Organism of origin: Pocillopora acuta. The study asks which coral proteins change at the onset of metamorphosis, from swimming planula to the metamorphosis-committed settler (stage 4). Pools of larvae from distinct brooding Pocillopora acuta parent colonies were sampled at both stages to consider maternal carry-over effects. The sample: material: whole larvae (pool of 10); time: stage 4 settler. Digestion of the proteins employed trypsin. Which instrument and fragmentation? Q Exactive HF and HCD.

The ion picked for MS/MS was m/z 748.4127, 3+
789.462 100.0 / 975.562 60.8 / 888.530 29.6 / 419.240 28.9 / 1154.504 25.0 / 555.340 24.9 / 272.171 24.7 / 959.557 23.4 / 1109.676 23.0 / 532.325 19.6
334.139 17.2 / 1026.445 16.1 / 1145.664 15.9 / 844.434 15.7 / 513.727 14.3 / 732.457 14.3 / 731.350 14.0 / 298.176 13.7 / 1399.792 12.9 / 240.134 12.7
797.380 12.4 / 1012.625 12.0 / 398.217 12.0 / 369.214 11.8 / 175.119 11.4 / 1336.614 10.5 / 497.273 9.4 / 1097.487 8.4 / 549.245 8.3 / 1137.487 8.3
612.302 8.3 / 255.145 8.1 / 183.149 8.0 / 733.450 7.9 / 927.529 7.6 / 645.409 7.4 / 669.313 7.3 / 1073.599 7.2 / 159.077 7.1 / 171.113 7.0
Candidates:
#1 DAFLFHIPTKNPDFLQIVK	90%
Modifications: none | Calculated monoisotopic mass: 2242.2150 Da | Precursor mass error: +0.6 ppm | Explained intensity: 14% | Bonds covered: 5 of 18 | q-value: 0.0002 | Observed mass: 2242.216 Da
Marked peaks: a2 = 159.08, b3 = 334.14, b6 = 731.35, b7 = 844.43, y8 = 959.56, y9 = 1073.60, y12 = 1399.79